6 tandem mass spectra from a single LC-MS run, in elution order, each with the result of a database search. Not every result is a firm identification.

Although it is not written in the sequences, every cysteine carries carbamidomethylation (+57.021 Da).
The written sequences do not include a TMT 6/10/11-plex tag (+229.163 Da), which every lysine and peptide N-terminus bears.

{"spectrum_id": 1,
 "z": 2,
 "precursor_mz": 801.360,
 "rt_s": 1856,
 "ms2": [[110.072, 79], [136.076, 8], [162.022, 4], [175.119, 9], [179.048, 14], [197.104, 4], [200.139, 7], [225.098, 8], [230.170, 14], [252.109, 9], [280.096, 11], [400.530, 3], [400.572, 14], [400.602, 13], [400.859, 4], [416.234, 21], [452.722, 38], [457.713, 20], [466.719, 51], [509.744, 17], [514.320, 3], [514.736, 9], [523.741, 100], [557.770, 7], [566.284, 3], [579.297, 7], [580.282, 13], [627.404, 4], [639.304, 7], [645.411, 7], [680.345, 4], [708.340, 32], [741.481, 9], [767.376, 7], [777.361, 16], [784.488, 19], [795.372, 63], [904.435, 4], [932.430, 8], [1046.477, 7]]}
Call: ADYESHNLYTC
P(correct): 99%
Runners-up: none
Mods: only the fixed ones
Chemical formula: C66[13C]4H101N16[15N]O24S
Calculated monoisotopic mass: 1600.7031 Da
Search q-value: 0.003
Termini: one end was not made by the enzyme
Order not shown by the fragments: A1-D2
What each peak is: 110.072 [imm. H], 136.076 [imm. Y], 179.048 [y1], 197.104 [int(SH-28)], 225.098 [int(SH)], 230.170 [whole tag], 252.109 [int(HN)], 280.096 [y2], 416.234 [b2], 457.713 [b6-18^2], 466.719 [b6^2], 514.736 [b7-18^2], 523.741 [b7^2], 579.297 [b3], 580.282 [b8^2], 680.345 [a4], 708.340 [b4], 767.376 [a5], 777.361 [b5-18], 795.372 [b5], 904.435 [a6], 932.430 [b6], 1046.477 [b7]

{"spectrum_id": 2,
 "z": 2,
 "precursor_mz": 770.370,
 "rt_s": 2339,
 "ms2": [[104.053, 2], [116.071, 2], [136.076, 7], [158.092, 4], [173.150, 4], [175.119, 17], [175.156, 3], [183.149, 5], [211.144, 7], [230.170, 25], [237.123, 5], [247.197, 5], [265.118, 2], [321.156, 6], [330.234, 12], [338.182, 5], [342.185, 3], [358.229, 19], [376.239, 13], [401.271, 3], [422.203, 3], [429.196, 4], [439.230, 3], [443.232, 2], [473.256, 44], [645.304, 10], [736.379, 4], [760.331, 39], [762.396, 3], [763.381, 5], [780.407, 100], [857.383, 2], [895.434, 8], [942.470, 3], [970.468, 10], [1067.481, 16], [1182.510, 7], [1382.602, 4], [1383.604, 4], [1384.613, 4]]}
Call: QN[Deamidated]GDDPLMTYR
P(correct): 99%
Runners-up: none
Mods: deamidation on N2
Chemical formula: C62[13C]4H103N16[15N]O23S
Calculated monoisotopic mass: 1538.7238 Da
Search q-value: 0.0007
Order not shown by the fragments: G3-D4
What each peak is: 104.053 [imm. M], 136.076 [imm. Y], 158.092 [y1-17], 175.119 [y1], 183.149 [int(PL-28)], 211.144 [int(PL)], 230.170 [whole tag], 237.123 [int(TY-28)], 265.118 [int(TY)], 321.156 [y2-17], 330.234 [a1], 338.182 [y2], 342.185 [y5^2], 358.229 [b1], 422.203 [y3-17], 439.230 [y3], 443.232 [int(PLMT)], 473.256 [b2], 645.304 [b4], 760.331 [b5], 762.396 [y6-18], 763.381 [y6-17], 780.407 [y6], 857.383 [b6], 895.434 [y7], 942.470 [a7], 970.468 [b7], 1067.481 [y9], 1182.510 [y10]

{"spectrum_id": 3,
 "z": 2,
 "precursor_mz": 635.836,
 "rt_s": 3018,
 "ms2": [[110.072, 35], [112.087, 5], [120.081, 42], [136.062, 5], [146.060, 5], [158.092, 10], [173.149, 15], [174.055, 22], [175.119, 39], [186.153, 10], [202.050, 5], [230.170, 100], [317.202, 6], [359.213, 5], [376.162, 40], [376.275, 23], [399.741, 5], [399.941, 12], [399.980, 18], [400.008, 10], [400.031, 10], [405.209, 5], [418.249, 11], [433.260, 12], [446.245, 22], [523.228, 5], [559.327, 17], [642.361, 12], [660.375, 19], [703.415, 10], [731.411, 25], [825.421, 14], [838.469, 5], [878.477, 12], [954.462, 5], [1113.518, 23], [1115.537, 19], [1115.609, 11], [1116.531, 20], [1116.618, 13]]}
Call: SELTAFW[Dioxidation]R
P(correct): 90%
Runners-up: none
Mods: dioxidation on W7
Chemical formula: C55[13C]4H88N13[15N]O17
Calculated monoisotopic mass: 1269.6556 Da
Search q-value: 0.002
Order not shown by the fragments: none
What each peak is: 112.087 [imm. R-17], 120.081 [imm. F], 158.092 [y1-17], 175.119 [y1], 230.170 [whole tag], 317.202 [b1], 376.162 [y2-17], 418.249 [a2], 446.245 [b2], 523.228 [y3-17], 559.327 [b3], 642.361 [b4-18], 660.375 [b4], 703.415 [a5], 731.411 [b5], 825.421 [y6], 878.477 [b6], 954.462 [y7]

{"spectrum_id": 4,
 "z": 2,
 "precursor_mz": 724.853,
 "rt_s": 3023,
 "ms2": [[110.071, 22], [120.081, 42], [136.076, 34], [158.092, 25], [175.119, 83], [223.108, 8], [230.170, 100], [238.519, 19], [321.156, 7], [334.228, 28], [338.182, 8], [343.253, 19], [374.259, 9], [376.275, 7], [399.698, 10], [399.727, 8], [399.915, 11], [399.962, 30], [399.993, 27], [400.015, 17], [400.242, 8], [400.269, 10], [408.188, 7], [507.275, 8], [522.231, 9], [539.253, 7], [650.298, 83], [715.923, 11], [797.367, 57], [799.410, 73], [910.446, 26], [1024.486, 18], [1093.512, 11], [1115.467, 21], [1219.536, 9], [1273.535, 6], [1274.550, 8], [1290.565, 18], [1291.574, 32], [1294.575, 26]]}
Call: SW[Dioxidation]DFLNSYR
P(correct): 85%
Runners-up: none
Mods: dioxidation on W2
Chemical formula: C63[13C]4H94N15[15N]O20
Calculated monoisotopic mass: 1447.6935 Da
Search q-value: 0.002
Order not shown by the fragments: S1-D3
What each peak is: 120.081 [imm. F], 136.076 [imm. Y], 158.092 [y1-17], 175.119 [y1], 230.170 [whole tag], 321.156 [y2-17], 338.182 [y2], 408.188 [y3-17], 507.275 [a2], 522.231 [y4-17], 539.253 [y4], 650.298 [b3], 797.367 [b4], 799.410 [y6], 910.446 [b5], 1024.486 [b6], 1093.512 [b7-18]

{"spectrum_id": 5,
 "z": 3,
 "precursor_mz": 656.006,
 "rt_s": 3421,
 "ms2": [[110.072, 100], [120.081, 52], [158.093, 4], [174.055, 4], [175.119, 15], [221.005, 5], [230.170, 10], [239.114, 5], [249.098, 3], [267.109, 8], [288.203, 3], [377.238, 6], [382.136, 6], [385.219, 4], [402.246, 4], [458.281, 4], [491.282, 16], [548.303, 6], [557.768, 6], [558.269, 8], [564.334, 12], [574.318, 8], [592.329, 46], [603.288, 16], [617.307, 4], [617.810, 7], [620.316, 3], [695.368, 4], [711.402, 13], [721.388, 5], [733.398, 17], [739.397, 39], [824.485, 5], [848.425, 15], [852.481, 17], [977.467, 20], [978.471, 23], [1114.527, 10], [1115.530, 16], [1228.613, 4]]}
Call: FNTFIHEDIW[Dioxidation]NIR
P(correct): 90%
Runners-up: none
Mods: dioxidation on W10
Chemical formula: C88[13C]4H133N22[15N]O25
Calculated monoisotopic mass: 1964.9948 Da
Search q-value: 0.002
Order not shown by the fragments: none
What each peak is: 110.072 [imm. H], 120.081 [imm. F], 158.093 [y1-17], 175.119 [y1], 230.170 [whole tag], 239.114 [int(HE-28)], 249.098 [int(HE-18)], 267.109 [int(HE)], 288.203 [y2], 377.238 [b1], 382.136 [int(HED)], 385.219 [y3-17], 402.246 [y3], 491.282 [b2], 557.768 [y8^2], 558.269 [y8^2 13C], 564.334 [a3], 574.318 [b3-18], 592.329 [b3], 603.288 [y4-17], 617.307 [b8^2], 620.316 [y4], 711.402 [a4], 721.388 [b4-18], 733.398 [y5], 739.397 [b4], 824.485 [a5], 848.425 [y6], 852.481 [b5], 977.467 [y7], 978.471 [y7 13C], 1114.527 [y8]

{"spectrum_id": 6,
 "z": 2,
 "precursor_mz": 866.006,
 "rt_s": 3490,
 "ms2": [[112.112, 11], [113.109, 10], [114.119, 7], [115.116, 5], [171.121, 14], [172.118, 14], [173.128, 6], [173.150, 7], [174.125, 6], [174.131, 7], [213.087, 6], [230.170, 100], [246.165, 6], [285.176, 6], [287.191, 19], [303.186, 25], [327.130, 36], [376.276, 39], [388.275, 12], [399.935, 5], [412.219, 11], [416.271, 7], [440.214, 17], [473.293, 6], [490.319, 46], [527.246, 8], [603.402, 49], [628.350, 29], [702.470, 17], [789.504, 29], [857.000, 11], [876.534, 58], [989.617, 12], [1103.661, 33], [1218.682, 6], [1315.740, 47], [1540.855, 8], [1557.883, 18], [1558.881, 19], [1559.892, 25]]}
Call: none found

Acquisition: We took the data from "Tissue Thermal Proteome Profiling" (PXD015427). The sample was obtained from Rattus norvegicus. Thermal proteome profiling is applied to tissues from animals dosed with the histone deacetylase inhibitor panobinostat, and to whole blood, to map proteome-wide thermal stability and organ-specific target and off-target engagement. Samples heated across a temperature range are multiplexed with TMT10 labels, so each run holds several temperature points. Enzyme used for proteolysis: trypsin. Measured on Q Exactive (HCD).